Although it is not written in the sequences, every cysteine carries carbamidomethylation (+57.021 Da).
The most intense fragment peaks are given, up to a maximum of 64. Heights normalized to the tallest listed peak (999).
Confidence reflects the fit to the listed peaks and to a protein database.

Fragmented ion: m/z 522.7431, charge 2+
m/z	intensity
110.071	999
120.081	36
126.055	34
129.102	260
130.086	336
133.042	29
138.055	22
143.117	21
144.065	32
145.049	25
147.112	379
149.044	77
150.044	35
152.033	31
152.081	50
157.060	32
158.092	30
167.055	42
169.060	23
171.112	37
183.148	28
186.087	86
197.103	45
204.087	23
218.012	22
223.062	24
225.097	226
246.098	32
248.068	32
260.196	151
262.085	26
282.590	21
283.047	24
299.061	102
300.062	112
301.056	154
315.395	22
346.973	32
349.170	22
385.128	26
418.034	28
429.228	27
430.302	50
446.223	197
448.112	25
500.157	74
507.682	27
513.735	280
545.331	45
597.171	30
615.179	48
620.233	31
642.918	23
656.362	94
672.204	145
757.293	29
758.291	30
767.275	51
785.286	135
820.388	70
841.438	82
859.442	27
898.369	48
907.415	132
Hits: {"HSCDN[Deamidated]GIIK": "near certain"}
Modified residues: deamidation on N5
Elemental formula: C42H69N13O16S
Mass error: +1.0 ppm
Share of listed intensity explained: 68%
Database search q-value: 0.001
From protein: Bm5638 (Bm5638, A0A0J9XNP2)
Protein positions: 78-86
Observed mass: 1043.472 Da
Labelled peaks:
110.071	999	imm H
120.081	36	?
126.055	34	?
129.102	260	y1-H2O
130.086	336	y1-NH3
133.042	29	imm C(cam)
138.055	22	?
143.117	21	internal GI-CO
144.065	32	?
145.049	25	?
147.112	379	y1
149.044	77	?
150.044	35	?
152.033	31	?
152.081	50	?
157.060	32	?
158.092	30	?
167.055	42	?
169.060	23	?
171.112	37	internal GI
183.148	28	?
186.087	86	?
197.103	45	a2
204.087	23	?
218.012	22	?
223.062	24	?
225.097	226	b2
246.098	32	?
248.068	32	internal SC
260.196	151	y2
262.085	26	?
282.590	21	?
283.047	24	?
299.061	102	?
300.062	112	?
301.056	154	?
315.395	22	?
346.973	32	?
349.170	22	?
385.128	26	b3
418.034	28	?
429.228	27	?
430.302	50	y4
446.223	197	?
448.112	25	internal CDN[Deamidated]G
500.157	74	b4
507.682	27	?
513.735	280	precursor-H2O²⁺
545.331	45	y5
597.171	30	b5-H2O
615.179	48	b5
620.233	31	?
642.918	23	?
656.362	94	?
672.204	145	b6
757.293	29	a7
758.291	30	?
767.275	51	b7-H2O
785.286	135	b7
820.388	70	y7
841.438	82	?
859.442	27	?
898.369	48	b8
907.415	132	y8

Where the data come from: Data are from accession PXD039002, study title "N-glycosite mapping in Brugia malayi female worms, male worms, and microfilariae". The sample was taken from Brugia malayi. Sample conditions: material: whole worms; time: adult female; treatment: PNGase F deglycosylation in 18O water; extract: total tryptic peptides (no enrichment). The protease here was trypsin. For these measurements the instrument was Q Exactive and fragmentation was done by HCD.